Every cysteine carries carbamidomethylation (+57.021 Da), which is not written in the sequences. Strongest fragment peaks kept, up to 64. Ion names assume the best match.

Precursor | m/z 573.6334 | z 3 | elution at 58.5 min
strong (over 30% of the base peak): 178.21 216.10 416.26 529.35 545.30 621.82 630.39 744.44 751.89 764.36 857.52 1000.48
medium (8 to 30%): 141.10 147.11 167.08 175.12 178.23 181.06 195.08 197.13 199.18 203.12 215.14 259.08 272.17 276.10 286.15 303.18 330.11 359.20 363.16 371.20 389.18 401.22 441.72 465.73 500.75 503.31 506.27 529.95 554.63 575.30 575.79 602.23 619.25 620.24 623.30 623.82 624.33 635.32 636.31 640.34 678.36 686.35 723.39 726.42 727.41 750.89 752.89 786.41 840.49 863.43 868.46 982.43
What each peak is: 744.44 is y6, 857.52 is y7, 416.26 is y3, 630.39 is y5, 529.35 is y4, 175.12 is y1, 840.49 is y7-NH3, 259.08 is b2-NH3, 303.18 is y2, 276.10 is b2, 727.41 is y6-NH3, 330.11 is b3-NH3, 401.22 is int. TGK[GG], 286.15 is y2-NH3
Assignment: QM[Oxidation]ADTGK[GG]LNTLLQR (0.99)
Modifications: oxidation on M2 and a diglycine remnant of ubiquitin on K7; Precursor mass error: +0.1 ppm; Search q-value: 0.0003; From protein: Heterogeneous nuclear ribonucleoprotein U (HNRNPU, Q00839); Location: 545-558; Order not shown by the fragments: Q1-M2, A3-K7

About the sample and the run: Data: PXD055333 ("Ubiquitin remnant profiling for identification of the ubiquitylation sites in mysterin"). Taxon: Homo sapiens. Conditions of this sample: strain: HEK293T; material: cells; genotype: mysterin RING finger and ATPase mutant (H4014N/K2426A/K2775A) overexpression; extract: K-ε-GG ubiquitin remnant peptide enrichment. Protease: trypsin. These are HCD spectra acquired on Orbitrap Fusion Lumos.